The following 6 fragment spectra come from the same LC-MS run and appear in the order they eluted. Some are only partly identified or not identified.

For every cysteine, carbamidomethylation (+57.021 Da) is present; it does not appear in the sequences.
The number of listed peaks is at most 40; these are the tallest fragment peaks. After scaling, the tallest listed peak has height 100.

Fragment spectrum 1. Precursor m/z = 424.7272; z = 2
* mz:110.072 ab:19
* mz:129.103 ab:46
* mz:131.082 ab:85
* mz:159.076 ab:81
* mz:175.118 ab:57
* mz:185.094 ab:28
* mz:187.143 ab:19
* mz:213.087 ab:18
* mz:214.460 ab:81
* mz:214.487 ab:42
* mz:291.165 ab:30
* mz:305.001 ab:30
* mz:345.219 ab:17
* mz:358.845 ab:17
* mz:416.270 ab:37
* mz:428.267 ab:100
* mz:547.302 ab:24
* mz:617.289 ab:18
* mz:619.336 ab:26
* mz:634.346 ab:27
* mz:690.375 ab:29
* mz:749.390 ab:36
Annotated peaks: 291.17 is y3 +SGK, 619.34 is y7, 690.38 is y8 +A, 159.08 is b2 +SA, 129.10 is y1-H2O, 131.08 is a2
Candidates:
1. SAASGLASGK (prob. 0.80)

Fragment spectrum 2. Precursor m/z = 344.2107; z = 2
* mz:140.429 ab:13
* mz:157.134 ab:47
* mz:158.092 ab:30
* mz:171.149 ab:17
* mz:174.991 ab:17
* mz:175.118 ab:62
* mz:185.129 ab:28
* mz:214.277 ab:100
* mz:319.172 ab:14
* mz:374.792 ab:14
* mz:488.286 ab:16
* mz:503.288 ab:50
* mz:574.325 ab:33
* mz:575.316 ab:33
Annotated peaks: 175.12 is y1 +R, 319.17 is y3 +GS, 503.29 is y5 +AL, 574.33 is y6 +A, 185.13 is b2 +LA, 158.09 is y1-NH3, 157.13 is a2
Candidates:
1. LAALGSR (prob. 0.75)

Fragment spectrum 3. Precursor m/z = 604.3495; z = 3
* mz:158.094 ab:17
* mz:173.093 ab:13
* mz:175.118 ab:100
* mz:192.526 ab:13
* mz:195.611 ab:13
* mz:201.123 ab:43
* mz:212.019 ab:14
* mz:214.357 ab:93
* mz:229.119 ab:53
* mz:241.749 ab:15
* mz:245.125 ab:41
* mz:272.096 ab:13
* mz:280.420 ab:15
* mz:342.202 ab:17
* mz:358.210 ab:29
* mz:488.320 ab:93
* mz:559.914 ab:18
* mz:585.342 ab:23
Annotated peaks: -
Candidates: not identified

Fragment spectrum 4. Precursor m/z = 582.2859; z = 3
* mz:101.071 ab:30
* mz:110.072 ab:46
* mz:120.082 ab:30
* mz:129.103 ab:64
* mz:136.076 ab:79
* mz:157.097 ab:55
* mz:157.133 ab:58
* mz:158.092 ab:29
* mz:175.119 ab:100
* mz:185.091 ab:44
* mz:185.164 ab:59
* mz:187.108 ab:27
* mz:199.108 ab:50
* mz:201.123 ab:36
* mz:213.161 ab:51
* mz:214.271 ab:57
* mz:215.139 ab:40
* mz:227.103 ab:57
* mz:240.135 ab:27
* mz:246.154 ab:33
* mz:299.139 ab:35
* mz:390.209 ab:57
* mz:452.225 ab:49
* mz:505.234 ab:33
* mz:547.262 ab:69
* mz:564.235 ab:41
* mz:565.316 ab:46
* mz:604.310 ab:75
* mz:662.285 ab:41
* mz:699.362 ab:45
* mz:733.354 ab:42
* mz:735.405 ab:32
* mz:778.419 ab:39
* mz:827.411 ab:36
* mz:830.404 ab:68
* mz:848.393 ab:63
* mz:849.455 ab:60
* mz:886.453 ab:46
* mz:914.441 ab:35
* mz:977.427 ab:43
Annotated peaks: -
Candidates: no confident match

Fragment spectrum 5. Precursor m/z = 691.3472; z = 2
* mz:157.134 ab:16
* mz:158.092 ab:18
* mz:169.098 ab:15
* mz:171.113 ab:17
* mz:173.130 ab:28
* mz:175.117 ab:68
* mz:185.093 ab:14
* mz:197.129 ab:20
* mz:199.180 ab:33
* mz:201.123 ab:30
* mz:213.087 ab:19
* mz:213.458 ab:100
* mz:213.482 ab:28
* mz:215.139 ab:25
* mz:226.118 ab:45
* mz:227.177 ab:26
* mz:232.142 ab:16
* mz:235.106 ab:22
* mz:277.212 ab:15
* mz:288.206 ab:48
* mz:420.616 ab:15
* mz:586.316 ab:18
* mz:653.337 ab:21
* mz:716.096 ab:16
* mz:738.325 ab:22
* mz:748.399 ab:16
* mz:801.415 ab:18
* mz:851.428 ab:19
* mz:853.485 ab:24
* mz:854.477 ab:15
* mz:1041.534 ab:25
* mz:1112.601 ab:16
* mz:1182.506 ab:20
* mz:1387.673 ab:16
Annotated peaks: -
Candidates: no reliable match

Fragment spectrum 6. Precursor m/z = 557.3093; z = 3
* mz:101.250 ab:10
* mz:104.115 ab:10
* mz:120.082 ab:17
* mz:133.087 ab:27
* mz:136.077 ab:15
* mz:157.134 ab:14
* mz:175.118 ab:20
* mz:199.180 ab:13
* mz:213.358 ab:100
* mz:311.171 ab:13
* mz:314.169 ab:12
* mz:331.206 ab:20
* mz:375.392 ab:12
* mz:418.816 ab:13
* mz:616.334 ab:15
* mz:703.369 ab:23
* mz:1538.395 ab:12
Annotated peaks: 175.12 is y1 +R, 331.21 is y3 +GV, 616.33 is y6 +GID, 703.37 is y7 +S, 314.17 is internal AIE
Candidates:
1. ELVAAAIEGLSGIDGVR (prob. 0.90)

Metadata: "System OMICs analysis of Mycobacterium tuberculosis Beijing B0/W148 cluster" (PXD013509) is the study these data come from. Derived from Mycobacterium tuberculosis. Cells grown statically in Middlebrook 7H9 with OADC, bead-beating lysis, SDS/DTT, 1D SDS-PAGE, in-gel trypsin digestion (fractionated or total load), C18 cleanup; nano-LC C18 with Q Exactive HF, data-dependent top-25 HCD. Sample conditions: material: cells; medium: Middlebrook 7H9 with OADC; extract: whole-cell lysate, in-gel trypsin digest. Protein cleavage by trypsin.